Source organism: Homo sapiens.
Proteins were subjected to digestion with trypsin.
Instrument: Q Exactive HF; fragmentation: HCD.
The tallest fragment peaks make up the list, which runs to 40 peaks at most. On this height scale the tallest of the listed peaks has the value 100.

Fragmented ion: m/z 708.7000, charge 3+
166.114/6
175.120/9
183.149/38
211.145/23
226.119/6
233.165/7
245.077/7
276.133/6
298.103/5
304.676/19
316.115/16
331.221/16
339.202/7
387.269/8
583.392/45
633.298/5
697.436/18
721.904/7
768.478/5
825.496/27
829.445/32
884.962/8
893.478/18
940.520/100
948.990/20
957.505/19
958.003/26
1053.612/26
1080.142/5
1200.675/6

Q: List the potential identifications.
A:
#1 EDALFGYQFLN(deam)GANPVVLR, confident, 99%

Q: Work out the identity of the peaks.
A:
175.120 y(1)
387.269 y(3)
583.392 y(5)
697.436 y(6)
768.478 y(7)
825.496 y(8)
940.520 y(9)
1053.612 y(10)
1200.675 y(11)
245.077 b(2)
316.115 b(3)
633.298 b(6)
298.103 b(3)-H2O
276.133 internal QF

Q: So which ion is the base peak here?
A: m/z 940.520 is identified as y(9), representing the last 9 residues (NGANPVVLR), charge 1+.

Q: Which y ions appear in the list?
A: y1, y3, y5, y6, y7, y8, y9, y10 and y11.

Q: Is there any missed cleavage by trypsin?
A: No.